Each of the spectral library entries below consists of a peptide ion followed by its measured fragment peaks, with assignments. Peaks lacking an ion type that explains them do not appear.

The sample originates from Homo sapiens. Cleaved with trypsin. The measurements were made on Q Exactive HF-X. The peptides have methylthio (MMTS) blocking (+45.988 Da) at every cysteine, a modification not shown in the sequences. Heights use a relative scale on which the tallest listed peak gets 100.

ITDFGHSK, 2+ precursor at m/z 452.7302
-----
110.071	100 [Imm-H];
120.081	12 [Imm-F];
129.102	28 [y(1)-H2O+];
130.086	16 [y(1)-NH3+];
147.112	16 [y(1)+];
167.092	15 [int. GH-CO];
187.144	32 [a(2)+];
195.086	13 [int. GH];
215.138	9 [b(2)+];
225.098	21 [int. HS];
234.143	13 [y(2)+];
342.155	11 [int. FGH];
353.193	14 [y(3)-H2O+];
371.203	15 [y(3)+];
428.224	15 [y(4)+];
429.186	19 [int. FGHS];
457.182	10 [int. DFGH];
575.294	28 [y(5)+];
690.319	14 [y(6)+];
791.374	20 [y(7)+]
-----
How sure: firm